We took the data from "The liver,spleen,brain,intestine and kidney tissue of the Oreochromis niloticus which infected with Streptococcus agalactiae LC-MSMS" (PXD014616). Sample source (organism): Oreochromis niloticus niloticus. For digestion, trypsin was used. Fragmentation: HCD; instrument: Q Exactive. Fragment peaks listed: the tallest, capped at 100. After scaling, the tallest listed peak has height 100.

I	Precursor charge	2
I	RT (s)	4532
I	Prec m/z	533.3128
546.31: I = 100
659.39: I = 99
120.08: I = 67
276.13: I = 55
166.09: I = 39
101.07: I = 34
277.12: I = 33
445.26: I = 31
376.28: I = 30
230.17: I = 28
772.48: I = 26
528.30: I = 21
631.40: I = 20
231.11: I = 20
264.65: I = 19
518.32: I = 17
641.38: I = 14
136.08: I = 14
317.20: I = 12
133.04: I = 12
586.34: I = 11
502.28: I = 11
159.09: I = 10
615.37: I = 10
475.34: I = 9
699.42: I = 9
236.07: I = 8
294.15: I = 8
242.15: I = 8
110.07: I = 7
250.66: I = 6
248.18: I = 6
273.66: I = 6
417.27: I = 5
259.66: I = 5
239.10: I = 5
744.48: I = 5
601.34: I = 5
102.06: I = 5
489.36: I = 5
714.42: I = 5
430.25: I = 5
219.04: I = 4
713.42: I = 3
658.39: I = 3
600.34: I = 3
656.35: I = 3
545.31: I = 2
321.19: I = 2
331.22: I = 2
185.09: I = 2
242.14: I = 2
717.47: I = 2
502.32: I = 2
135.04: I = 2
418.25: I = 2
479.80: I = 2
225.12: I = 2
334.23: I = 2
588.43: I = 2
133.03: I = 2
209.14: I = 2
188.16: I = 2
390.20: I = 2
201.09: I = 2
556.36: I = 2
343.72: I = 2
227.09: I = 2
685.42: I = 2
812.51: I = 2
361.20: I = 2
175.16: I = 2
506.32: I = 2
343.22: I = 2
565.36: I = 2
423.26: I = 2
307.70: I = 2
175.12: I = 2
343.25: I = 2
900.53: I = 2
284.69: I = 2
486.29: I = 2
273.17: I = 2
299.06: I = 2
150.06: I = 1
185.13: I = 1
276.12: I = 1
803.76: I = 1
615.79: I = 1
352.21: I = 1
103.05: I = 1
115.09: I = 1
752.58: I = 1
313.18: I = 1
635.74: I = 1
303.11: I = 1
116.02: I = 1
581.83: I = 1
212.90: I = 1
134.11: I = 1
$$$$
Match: [TMT6plex]-SQTLLQF (98%)
Chemical formula: C46[13C]4H81N10[15N]O14
Calculated mass: 1064.6069 Da
Precursor mass error: +3.9 ppm
Share of listed intensity explained: 66%
Bonds covered: 6 of 6
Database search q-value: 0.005
Protein: Formin like 1 (FMNL1, A0A669BVR3)
Residues: 765-771
Organism: Oreochromis niloticus
Neutral mass: 1064.611 Da
Assignments:
101.07	immonium Q
120.08	immonium F
166.09	y1
230.17	intact tag
242.15	LQ internal
276.13	y2-H2O
277.12	y2-NH3
294.15	y2
317.20	b1
390.20	y3-NH3
417.27	a2
445.26	b2
518.32	a3
528.30	b3-H2O
546.31	b3
631.40	a4
641.38	b4-H2O
659.39	b4
744.48	a5
772.48	b5
900.53	b6